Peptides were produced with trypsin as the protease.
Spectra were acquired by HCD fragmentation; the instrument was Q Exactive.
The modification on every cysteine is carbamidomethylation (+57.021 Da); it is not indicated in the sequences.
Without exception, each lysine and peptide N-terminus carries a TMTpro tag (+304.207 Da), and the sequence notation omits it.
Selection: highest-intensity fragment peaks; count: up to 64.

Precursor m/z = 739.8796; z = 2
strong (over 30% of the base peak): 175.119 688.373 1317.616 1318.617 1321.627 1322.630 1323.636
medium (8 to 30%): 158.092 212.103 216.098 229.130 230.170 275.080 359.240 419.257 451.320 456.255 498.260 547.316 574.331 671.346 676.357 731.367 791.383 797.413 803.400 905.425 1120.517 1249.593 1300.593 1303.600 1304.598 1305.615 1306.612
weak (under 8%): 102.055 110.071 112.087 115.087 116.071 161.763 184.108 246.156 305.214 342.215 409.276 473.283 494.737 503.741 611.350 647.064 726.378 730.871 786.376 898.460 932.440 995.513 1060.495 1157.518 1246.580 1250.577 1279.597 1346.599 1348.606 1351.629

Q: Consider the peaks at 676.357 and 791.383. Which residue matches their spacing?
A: The gap comes to 115.026. The residue that fits is aspartate (D), residue mass 115.027.

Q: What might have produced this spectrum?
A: NQEDNTNLAR [0.99]

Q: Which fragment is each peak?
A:
175.119  y1 +R
246.156  y2 +A
359.240  y3 +L
473.283  y4 +N
574.331  y5 +T
688.373  y6 +N
803.400  y7 +D
932.440  y8 +E
1060.495  y9 +Q
419.257  b1 +N
547.316  b2 +Q
676.357  b3 +E
791.383  b4 +D
905.425  b5 +N
1120.517  b7 +TN
158.092  y1-NH3
229.130  y2-NH3
342.215  y3-NH3
456.255  y4-NH3
671.346  y6-NH3
786.376  y7-NH3
730.871  precursor-H2O^2
731.367  precursor-NH3^2
216.098  internal NT
102.055  immonium E
112.087  immonium R-NH3
305.214  cleaved tag

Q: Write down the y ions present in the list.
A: y1, y2, y3, y4, y5, y6, y7, y8 and y9.